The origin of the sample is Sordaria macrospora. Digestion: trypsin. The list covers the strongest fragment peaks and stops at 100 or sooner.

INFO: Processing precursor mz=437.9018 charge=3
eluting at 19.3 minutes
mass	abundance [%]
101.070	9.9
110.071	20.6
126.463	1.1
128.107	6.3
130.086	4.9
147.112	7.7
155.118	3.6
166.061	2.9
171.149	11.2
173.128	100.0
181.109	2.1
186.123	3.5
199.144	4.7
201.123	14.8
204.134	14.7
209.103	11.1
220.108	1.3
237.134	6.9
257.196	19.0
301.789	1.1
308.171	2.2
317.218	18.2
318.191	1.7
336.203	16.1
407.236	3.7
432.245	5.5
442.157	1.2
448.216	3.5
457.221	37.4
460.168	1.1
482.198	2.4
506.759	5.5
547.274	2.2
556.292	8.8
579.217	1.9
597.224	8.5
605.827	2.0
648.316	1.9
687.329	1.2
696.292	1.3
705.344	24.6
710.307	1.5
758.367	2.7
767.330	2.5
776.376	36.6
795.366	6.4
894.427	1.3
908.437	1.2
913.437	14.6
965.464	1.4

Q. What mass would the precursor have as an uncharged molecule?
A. Take the m/z, subtract 1.00728, multiply what remains by 3, and you get 1310.684 Da.

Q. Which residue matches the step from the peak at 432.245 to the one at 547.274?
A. Delta = 115.029; match: aspartate (D) (residue mass 115.027).

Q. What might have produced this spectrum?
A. TVVVHAGTDDLGK
How sure: 99%

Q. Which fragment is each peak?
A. 173.128: a(2); 457.221: y(9)^2; 776.376: y(8); 705.344: y(7); 110.071: immonium H; 317.218: y(3); 336.203: int. VVH; 201.123: b(2); 204.134: y(2); 913.437: y(9); 171.149: int. VV-28; 209.103: int. HA; 556.292: y(11)^2; 147.112: y(1); 237.134: int. VH; 506.759: y(10)^2; 432.245: y(4); 130.086: y(1)-17; 199.144: int. VV; 186.123: y(2)-18; 448.216: y(9)-18^2; 758.367: y(8)-18; 547.274: y(5); 308.171: int. VHA; 181.109: int. HA-28; 605.827: y(12)^2; 648.316: y(6); 687.329: y(7)-18

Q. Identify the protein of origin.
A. Superoxide dismutase [Cu-Zn] (SMACR_05035, A0A8S9A5J0), residues 117 to 129.

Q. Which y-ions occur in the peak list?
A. y1, y2, y3, y4, y5, y6, y7, y8, y9, y10, y11 and y12.

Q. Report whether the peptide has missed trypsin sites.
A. No site was missed.